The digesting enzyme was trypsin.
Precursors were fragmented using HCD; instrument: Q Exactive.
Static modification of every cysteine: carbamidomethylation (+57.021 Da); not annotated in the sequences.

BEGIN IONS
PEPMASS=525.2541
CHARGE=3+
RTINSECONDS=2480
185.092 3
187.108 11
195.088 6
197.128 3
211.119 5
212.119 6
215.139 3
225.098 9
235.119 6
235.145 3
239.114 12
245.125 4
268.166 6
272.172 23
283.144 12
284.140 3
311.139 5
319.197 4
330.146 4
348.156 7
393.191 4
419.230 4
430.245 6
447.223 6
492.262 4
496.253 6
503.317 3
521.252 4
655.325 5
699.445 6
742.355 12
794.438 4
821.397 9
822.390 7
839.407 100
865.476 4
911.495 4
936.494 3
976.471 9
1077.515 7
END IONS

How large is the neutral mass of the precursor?
Taking the proton mass 1.00728 off the m/z and then multiplying by 3 gives 1572.740 Da.

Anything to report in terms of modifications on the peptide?
No, nothing to report.

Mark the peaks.
mz,ion
839.407,y7
283.144,int. FY-CO
239.114,int. TH
742.355,y6
187.108,b2
976.471,y8
821.397,y7-H2O
348.156,int. PSY
822.390,y7-NH3
1077.515,y9
447.223,int. PSYV
235.119,int. HP
655.325,y5
311.139,int. FY
211.119,int. TH-CO
330.146,int. PSY-H2O
393.191,y3
245.125,y2-NH3
492.262,y4
185.092,int. PS

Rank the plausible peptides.
SVFYTHPSYVMSR
Assignment confidence: 99%

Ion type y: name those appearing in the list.
y3, y4, y5, y6, y7, y8 and y9.

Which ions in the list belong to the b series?
b2.

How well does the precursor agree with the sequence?
That is an error of +0.6 ppm, since the calculated m/z is 525.2538.